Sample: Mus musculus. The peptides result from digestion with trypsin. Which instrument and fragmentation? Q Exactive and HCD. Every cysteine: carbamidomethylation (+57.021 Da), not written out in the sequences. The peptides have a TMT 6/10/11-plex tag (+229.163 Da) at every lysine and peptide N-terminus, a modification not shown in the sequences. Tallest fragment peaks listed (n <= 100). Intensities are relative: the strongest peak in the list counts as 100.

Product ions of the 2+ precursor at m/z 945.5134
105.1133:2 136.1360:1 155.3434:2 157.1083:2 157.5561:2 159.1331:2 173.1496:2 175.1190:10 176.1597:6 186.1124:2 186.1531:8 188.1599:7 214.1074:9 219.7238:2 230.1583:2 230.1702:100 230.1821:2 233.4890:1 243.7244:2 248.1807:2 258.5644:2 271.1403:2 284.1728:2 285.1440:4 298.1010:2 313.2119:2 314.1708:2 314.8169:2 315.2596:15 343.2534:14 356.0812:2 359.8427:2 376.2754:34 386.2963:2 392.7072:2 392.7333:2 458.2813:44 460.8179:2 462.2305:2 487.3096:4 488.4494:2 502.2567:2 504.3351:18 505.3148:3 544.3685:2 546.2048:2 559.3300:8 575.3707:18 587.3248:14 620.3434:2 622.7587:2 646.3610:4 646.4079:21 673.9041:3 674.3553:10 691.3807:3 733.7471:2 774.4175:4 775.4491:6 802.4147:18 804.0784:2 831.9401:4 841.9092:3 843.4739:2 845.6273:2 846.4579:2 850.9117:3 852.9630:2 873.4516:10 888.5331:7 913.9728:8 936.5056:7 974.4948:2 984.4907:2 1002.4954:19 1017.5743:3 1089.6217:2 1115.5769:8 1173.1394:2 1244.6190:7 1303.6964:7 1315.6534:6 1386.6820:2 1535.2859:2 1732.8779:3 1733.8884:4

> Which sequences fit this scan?
LDESQAELEAAQK
Confidence: very strong

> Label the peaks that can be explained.
* 230.17 = whole tag
* 271.14 = AAQ internal
* 314.17 = AEL internal
* 315.26 = a_1
* 343.25 = b_1
* 376.28 = y_1
* 458.28 = b_2
* 487.31 = y_2-NH3
* 504.34 = y_2
* 559.33 = a_3
* 575.37 = y_3
* 587.32 = b_3
* 646.36 = a_4
* 646.41 = y_4
* 674.36 = b_4
* 774.42 = a_5
* 775.45 = y_5
* 802.41 = b_5
* 873.45 = b_6
* 888.53 = y_6
* 936.51 = prec-H2O++
* 974.49 = a_7
* 984.49 = b_7-H2O
* 1002.50 = b_7
* 1017.57 = y_7
* 1115.58 = b_8
* 1244.62 = b_9
* 1303.70 = y_10
* 1315.65 = b_10
* 1386.68 = b_11

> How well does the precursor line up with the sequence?
Expected m/z 945.5147; deviation -1.3 ppm.